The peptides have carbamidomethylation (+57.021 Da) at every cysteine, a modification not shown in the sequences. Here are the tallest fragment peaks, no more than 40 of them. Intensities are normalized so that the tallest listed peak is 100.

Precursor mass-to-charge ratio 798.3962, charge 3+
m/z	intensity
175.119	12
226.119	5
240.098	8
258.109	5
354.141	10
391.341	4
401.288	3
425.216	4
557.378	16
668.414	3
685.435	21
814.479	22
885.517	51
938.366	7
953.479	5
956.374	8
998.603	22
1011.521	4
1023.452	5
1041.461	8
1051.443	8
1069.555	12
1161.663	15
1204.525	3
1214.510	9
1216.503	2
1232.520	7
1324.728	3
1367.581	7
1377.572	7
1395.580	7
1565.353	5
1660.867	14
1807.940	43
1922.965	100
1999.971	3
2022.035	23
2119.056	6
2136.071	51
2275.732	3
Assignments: none made
Suggested sequence: no reliable match

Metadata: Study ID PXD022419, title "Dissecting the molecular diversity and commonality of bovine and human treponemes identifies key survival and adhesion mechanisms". Conditions of this sample: organism: Treponema phagedenis; material: cell pellet. The protease used was trypsin. The instrument was Q Exactive.